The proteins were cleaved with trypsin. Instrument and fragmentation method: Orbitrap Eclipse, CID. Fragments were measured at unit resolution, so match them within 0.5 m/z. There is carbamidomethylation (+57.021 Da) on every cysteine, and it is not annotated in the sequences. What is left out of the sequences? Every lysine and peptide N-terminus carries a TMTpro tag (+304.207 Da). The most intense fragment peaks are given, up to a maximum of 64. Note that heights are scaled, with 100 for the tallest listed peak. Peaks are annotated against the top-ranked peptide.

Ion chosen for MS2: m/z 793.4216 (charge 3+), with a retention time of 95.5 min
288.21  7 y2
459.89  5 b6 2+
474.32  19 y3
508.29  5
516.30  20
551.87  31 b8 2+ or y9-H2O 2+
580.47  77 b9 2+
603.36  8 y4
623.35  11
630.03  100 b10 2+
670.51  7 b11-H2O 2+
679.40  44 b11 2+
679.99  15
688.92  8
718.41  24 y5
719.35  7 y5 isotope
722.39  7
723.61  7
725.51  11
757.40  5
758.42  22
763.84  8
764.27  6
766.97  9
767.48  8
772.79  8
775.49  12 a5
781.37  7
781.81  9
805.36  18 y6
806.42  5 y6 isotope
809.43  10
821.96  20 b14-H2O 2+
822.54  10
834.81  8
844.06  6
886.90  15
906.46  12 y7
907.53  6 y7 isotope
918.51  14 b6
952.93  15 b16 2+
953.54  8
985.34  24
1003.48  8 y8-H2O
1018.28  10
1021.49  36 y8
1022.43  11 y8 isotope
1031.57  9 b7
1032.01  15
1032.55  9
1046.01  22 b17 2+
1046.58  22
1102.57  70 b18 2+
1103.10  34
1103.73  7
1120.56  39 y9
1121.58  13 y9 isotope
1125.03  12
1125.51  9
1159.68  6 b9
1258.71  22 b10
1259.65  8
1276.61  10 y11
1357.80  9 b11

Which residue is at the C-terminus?
The residue is arginine (R).

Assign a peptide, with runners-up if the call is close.
VLTNADLAGVVDTSDEWIR
P(correct): 0.99

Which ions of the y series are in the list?
y2, y3, y4, y5, y6, y7, y8, y9 and y11.